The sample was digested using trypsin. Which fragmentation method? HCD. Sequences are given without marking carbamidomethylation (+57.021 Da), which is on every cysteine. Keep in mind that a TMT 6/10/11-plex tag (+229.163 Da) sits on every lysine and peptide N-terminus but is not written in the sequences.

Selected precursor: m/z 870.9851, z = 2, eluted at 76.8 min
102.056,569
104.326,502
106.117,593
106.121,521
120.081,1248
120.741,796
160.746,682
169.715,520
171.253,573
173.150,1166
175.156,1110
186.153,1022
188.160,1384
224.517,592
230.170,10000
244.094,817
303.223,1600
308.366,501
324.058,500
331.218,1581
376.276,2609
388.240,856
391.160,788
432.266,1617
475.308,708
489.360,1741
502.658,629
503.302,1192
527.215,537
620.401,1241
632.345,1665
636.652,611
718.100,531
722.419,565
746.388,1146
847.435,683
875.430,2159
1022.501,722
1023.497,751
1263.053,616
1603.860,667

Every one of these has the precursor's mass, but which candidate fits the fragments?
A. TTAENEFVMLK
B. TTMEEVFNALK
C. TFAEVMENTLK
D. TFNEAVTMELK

Selected: A, TTAENEFVMLK. Count of matched b and y ions: 10 for A, 4 for B, 4 for C and 4 for D.

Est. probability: 0.99
Peak labels: 102.056 imm E, 120.081 imm F, 230.170 tag ion, 303.223 a1, 331.218 b1, 376.276 y1, 391.160 NEF internal, 432.266 b2, 475.308 a3, 489.360 y2, 503.302 b3, 620.401 y3, 632.345 b4, 746.388 b5, 847.435 a6, 875.430 b6, 1022.501 b7, 1023.497 b7 iso1